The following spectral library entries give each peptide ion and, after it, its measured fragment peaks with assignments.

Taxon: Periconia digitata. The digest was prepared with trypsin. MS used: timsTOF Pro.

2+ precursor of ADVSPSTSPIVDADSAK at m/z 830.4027
213.849 | 1%,
284.126 | 1%,
286.138 | 10% <b3>,
328.143 | 2%,
345.190 | 2%,
373.167 | 9% <b4>,
424.171 | 1%,
435.260 | 1%,
471.229 | 1%,
486.217 | 2%,
489.190 | 2%,
492.245 | 2%,
503.181 | 1%,
504.279 | 1%,
505.277 | 2%,
540.366 | 1%,
557.251 | 8% <b6>,
591.311 | 4%,
606.269 | 6% <y6>,
615.310 | 1%,
622.295 | 1%,
639.262 | 3%,
644.822 | 8%,
647.363 | 1%,
671.313 | 1%,
675.821 | 1%,
679.329 | 1% <y14-NH3 2+>,
683.381 | 1%,
687.288 | 2%,
697.314 | 3%,
701.309 | 2%,
705.344 | 5% <y7>,
709.312 | 4%,
713.342 | 2%,
715.335 | 7%,
727.320 | 1% <b8-H2O>,
736.398 | 1%,
745.330 | 8% <b8>,
748.314 | 1%,
750.313 | 1%,
767.375 | 2%,
772.408 | 2%,
785.349 | 3%,
796.357 | 2%,
812.394 | 1%,
814.381 | 1%,
818.419 | 2% <y8>,
820.824 | 2%,
821.398 | 4% <precursor-H2O 2+>,
822.890 | 3%,
833.429 | 2%,
884.423 | 1%,
897.472 | 1% <y9-H2O>,
911.397 | 2%,
915.472 | 22% <y9>,
947.476 | 6%,
955.469 | 2% <b10>,
958.407 | 2%,
1002.507 | 5% <y10>,
1006.594 | 2%,
1018.502 | 5%,
1027.468 | 1%,
1054.573 | 1%,
1055.541 | 2%,
1071.498 | 2%,
1085.589 | 2%,
1087.546 | 1%,
1104.530 | 6%,
1160.554 | 2%,
1170.594 | 1%,
1176.574 | 1%,
1178.564 | 1%,
1190.576 | 2% <y12>,
1193.587 | 1%,
1200.477 | 2%,
1224.554 | 1%,
1269.613 | 3% <y13-H2O>,
1270.639 | 2%,
1283.468 | 1%,
1287.643 | 100% <y13>,
1302.666 | 1%,
1307.624 | 1%,
1374.662 | 37% <y14>,
1440.657 | 2%,
1473.722 | 5% <y15>,
1587.571 | 4%,
1626.751 | 6%,
1642.771 | 11%,
1659.785 | 86% <precursor>,
1661.818 | 12%,
1833.943 | 2%
Conf.: 99%

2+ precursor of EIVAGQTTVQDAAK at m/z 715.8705
127.179 | 2%,
197.121 | 3%,
201.800 | 1%,
215.138 | 9% <a2>,
243.127 | 7%,
297.179 | 3%,
314.159 | 6%,
316.136 | 3%,
324.190 | 6% <b3-H2O>,
330.172 | 2%,
342.201 | 9% <b3>,
360.174 | 4%,
371.185 | 2%,
405.214 | 3%,
408.182 | 2%,
413.228 | 10%,
424.248 | 2%,
450.228 | 2%,
452.245 | 7% <b5-H2O>,
465.230 | 2%,
470.250 | 5% <b5>,
481.746 | 4%,
487.281 | 4%,
488.239 | 2%,
493.237 | 1%,
495.271 | 1%,
499.250 | 2%,
509.771 | 4%,
515.237 | 4% <y5-NH3>,
527.767 | 5%,
532.272 | 13% <y5>,
536.273 | 2% <y11-H2O 2+>,
545.778 | 2%,
553.215 | 2%,
561.278 | 1%,
580.296 | 2% <b6-H2O>,
584.294 | 2%,
594.709 | 3%,
595.306 | 8%,
598.315 | 2% <b6>,
609.274 | 3%,
612.253 | 2%,
613.335 | 1% <y6-H2O>,
615.306 | 2%,
627.335 | 2%,
631.336 | 8% <y6>,
640.343 | 2%,
642.312 | 3%,
663.343 | 2%,
681.343 | 6% <b7-H2O>,
685.296 | 3%,
699.358 | 8% <b7>,
706.859 | 4% <precursor-H2O 2+>,
707.375 | 9%,
729.347 | 2%,
732.381 | 33% <y7>,
740.385 | 3%,
746.376 | 5%,
753.423 | 5%,
764.396 | 5%,
783.401 | 2%,
802.357 | 3%,
803.438 | 2%,
833.427 | 74% <y8>,
834.235 | 2%,
835.430 | 4%,
854.378 | 2%,
855.453 | 2%,
872.392 | 4%,
874.457 | 2%,
881.470 | 3% <b9-H2O>,
883.414 | 2%,
917.413 | 2%,
927.446 | 3%,
943.473 | 3% <y9-H2O>,
945.454 | 6%,
953.422 | 2%,
961.483 | 28% <y9>,
984.463 | 5%,
1000.496 | 8% <y10-H2O>,
1002.494 | 7%,
1018.508 | 100% <y10>,
1019.317 | 2%,
1019.677 | 3%,
1021.913 | 2%,
1027.544 | 2% <b10>,
1055.526 | 1%,
1071.533 | 7% <y11-H2O>,
1072.514 | 8% <y11-NH3>,
1089.547 | 88% <y11>,
1094.266 | 2%,
1142.561 | 2% <b11>,
1171.566 | 9%,
1188.613 | 70% <y12>,
1213.597 | 2% <b12>,
1284.632 | 1% <b13>,
1302.722 | 7%,
1394.718 | 8%,
1396.705 | 17%,
1430.732 | 47% <precursor>
Conf.: 99%

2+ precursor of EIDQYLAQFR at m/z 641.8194
215.137 | 2% <a2>,
243.134 | 1% <b2>,
275.099 | 2%,
305.146 | 2%,
340.147 | 13% <b3-H2O>,
357.174 | 2% <internal-IDQ>,
362.125 | 1%,
375.183 | 2%,
385.128 | 2%,
387.578 | 2%,
402.150 | 2%,
406.195 | 2%,
408.160 | 2%,
420.384 | 1%,
433.206 | 2%,
436.182 | 2%,
440.212 | 4%,
450.239 | 14% <y3>,
454.244 | 10%,
463.187 | 3%,
468.213 | 13% <b4-H2O>,
469.208 | 2%,
475.216 | 4%,
477.235 | 3%,
481.237 | 3%,
486.216 | 9% <b4>,
488.308 | 2%,
492.242 | 2%,
503.238 | 5%,
504.158 | 2%,
512.238 | 3% <y8-NH3 2+>,
513.750 | 1%,
520.240 | 5% <internal-IDQY>,
521.279 | 52% <y4>,
524.303 | 2%,
536.190 | 3%,
541.783 | 3%,
569.296 | 3%,
570.361 | 2%,
598.280 | 4%,
603.270 | 4%,
611.282 | 3%,
614.232 | 5%,
621.282 | 10% <a5>,
631.279 | 10% <b5-H2O>,
632.271 | 4%,
634.358 | 95% <y5>,
649.274 | 18% <b5>,
672.373 | 2%,
678.429 | 3%,
680.407 | 2%,
704.350 | 2%,
706.356 | 4%,
715.320 | 3%,
717.336 | 6%,
727.325 | 2%,
744.356 | 10% <b6-H2O>,
759.261 | 3%,
761.348 | 1%,
762.357 | 3% <b6>,
764.364 | 2%,
780.401 | 4% <y6-NH3>,
797.426 | 84% <y6>,
805.404 | 4% <a7>,
816.393 | 2% <b7-NH3>,
833.396 | 4% <b7>,
848.366 | 2%,
851.427 | 3%,
858.316 | 2%,
860.332 | 2%,
862.486 | 2%,
878.536 | 4%,
882.341 | 1%,
908.443 | 18% <y7-NH3>,
911.488 | 2%,
920.479 | 3%,
921.379 | 2%,
924.466 | 6%,
925.481 | 39% <y7>,
961.471 | 2% <b8>,
995.497 | 1%,
1006.466 | 15%,
1013.533 | 2%,
1023.484 | 15% <y8-NH3>,
1033.478 | 7%,
1034.595 | 2%,
1040.512 | 100% <y8>,
1041.254 | 1%,
1051.498 | 4%,
1053.525 | 3%,
1078.645 | 2%,
1106.602 | 5%,
1135.553 | 4%,
1153.620 | 5% <y9>,
1172.493 | 6%,
1207.538 | 15%,
1238.574 | 13%,
1247.604 | 8%,
1265.657 | 31%,
1282.577 | 40%
Conf.: 99%

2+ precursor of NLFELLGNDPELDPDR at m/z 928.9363
277.110 | 3%,
340.191 | 2%,
356.217 | 4% <internal-ELL>,
373.173 | 4%,
375.198 | 7% <b3>,
387.197 | 30% <y3>,
454.321 | 3%,
477.241 | 3%,
487.204 | 2%,
488.281 | 3%,
495.591 | 2%,
502.219 | 18% <y4>,
503.280 | 3% <internal-LFEL>,
504.237 | 15% <b4>,
513.261 | 3%,
528.306 | 3%,
557.341 | 3%,
572.301 | 6%,
584.351 | 2%,
589.332 | 5% <a5>,
600.300 | 4% <b5-NH3>,
608.266 | 2%,
615.302 | 3% <y5>,
616.484 | 3%,
617.326 | 54% <b5>,
620.785 | 4% <y11 2+>,
652.291 | 2%,
658.317 | 2%,
685.395 | 4%,
694.320 | 3%,
702.414 | 7% <a6>,
704.406 | 6%,
712.391 | 8% <b6-H2O>,
713.384 | 2% <b6-NH3>,
726.334 | 3% <y6-H2O>,
730.409 | 46% <b6>,
744.347 | 5% <y6>,
746.347 | 2%,
754.377 | 3%,
769.409 | 3% <b7-H2O>,
770.393 | 3% <b7-NH3>,
773.374 | 3%,
775.249 | 3%,
785.867 | 2%,
787.426 | 10% <b7>,
802.933 | 3%,
807.370 | 2%,
812.592 | 3%,
815.380 | 9% <y14 2+>,
816.897 | 3%,
838.848 | 2%,
841.397 | 60% <y7>,
853.935 | 3%,
860.841 | 4%,
866.619 | 2%,
866.976 | 4%,
872.429 | 4%,
874.481 | 3%,
885.469 | 4%,
887.391 | 3%,
901.484 | 11% <b8>,
921.450 | 2%,
956.429 | 13% <y8>,
958.422 | 7%,
972.397 | 5%,
983.448 | 4%,
999.483 | 2% <b9-NH3>,
1016.483 | 12% <b9>,
1020.521 | 3%,
1043.556 | 3%,
1070.483 | 12% <y9>,
1071.463 | 3%,
1089.559 | 3%,
1127.490 | 100% <y10>,
1135.508 | 4%,
1165.601 | 2%,
1215.588 | 2%,
1233.066 | 4%,
1240.581 | 30% <y11>,
1242.574 | 6% <b11>,
1243.997 | 2%,
1248.664 | 2%,
1263.538 | 3%,
1271.626 | 4%,
1274.666 | 3%,
1353.657 | 3% <y12>,
1358.700 | 3%,
1367.711 | 2%,
1453.663 | 3% <b13-NH3>,
1470.710 | 7% <b13>,
1473.738 | 2%,
1483.706 | 8%,
1490.289 | 3%,
1612.729 | 6% <y14-NH3>,
1625.844 | 2%,
1631.772 | 2%,
1838.860 | 9%,
1841.197 | 2%,
2709.347 | 13%,
2963.371 | 5%
Conf.: 90%

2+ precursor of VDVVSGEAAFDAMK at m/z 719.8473
286.175 | 3% <a3>,
289.111 | 1%,
296.136 | 1%,
302.130 | 2%,
306.139 | 1%,
314.167 | 11% <b3>,
349.183 | 4% <y3>,
367.236 | 3%,
370.161 | 1%,
385.238 | 2%,
401.197 | 1% <internal-DVVS>,
405.172 | 1% <internal-AAFD>,
413.241 | 2% <b4>,
414.236 | 1%,
444.213 | 2%,
447.187 | 1% <y4-NH3>,
455.246 | 1%,
465.213 | 1%,
472.262 | 3%,
477.220 | 1%,
500.267 | 3% <b5>,
505.722 | 1%,
512.289 | 1%,
516.203 | 1%,
530.259 | 2%,
534.229 | 1%,
557.286 | 3% <b6>,
563.239 | 3%,
569.266 | 1%,
591.232 | 2%,
593.274 | 1% <y5-H2O>,
611.282 | 11% <y5>,
612.785 | 2%,
630.307 | 2%,
635.311 | 2%,
659.298 | 2%,
664.317 | 1% <y6-H2O>,
668.321 | 1% <b7-H2O>,
678.273 | 2%,
682.319 | 9% <y6>,
685.334 | 1%,
721.897 | 2%,
730.334 | 1%,
739.368 | 1%,
753.346 | 12% <y7>,
758.373 | 1%,
777.330 | 2%,
782.465 | 1%,
809.307 | 1%,
849.400 | 1%,
882.396 | 6% <y8>,
923.408 | 2%,
939.422 | 37% <y9>,
1008.449 | 1% <y10-H2O>,
1026.449 | 100% <y10>,
1033.434 | 2%,
1084.134 | 1%,
1108.521 | 2%,
1125.519 | 36% <y11>,
1224.591 | 4% <y12>,
1339.609 | 4% <y13>
Conf.: 99%

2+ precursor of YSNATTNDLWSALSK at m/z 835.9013
347.227 | 3% <y3>,
365.147 | 3% <b3>,
408.177 | 1%,
432.163 | 1%,
436.179 | 4% <b4>,
487.280 | 1% <y5-H2O>,
503.188 | 1%,
505.290 | 7% <y5>,
519.212 | 3% <b5-H2O>,
537.229 | 4% <b5>,
621.265 | 2%,
649.331 | 1%,
668.316 | 2%,
691.371 | 10% <y6>,
693.376 | 3%,
698.334 | 1%,
702.340 | 3% <y13-NH3 2+>,
711.358 | 3%,
728.836 | 1%,
731.794 | 2%,
735.312 | 3%,
736.852 | 1%,
779.344 | 1%,
804.459 | 5% <y7>,
809.864 | 1%,
827.968 | 1%,
847.704 | 1%,
867.339 | 1% <b8>,
919.478 | 2% <y8>,
920.494 | 3%,
963.402 | 3% <b9-NH3>,
985.398 | 2%,
1015.508 | 1% <y9-H2O>,
1033.525 | 4% <y9>,
1036.519 | 2%,
1134.575 | 11% <y10>,
1148.502 | 3% <b10-H2O>,
1189.485 | 1%,
1235.619 | 11% <y11>,
1260.557 | 2%,
1306.650 | 6% <y12>,
1320.612 | 2%,
1322.614 | 2%,
1388.656 | 1%,
1420.705 | 6% <y13>,
1438.680 | 1%,
1467.621 | 3%,
1489.692 | 4% <y14-H2O>,
1519.708 | 1%,
1522.672 | 2%,
1544.812 | 2%,
1625.727 | 2%,
1634.775 | 9%,
1635.757 | 3%,
1652.767 | 21%,
1670.790 | 100% <precursor>
Conf.: 99%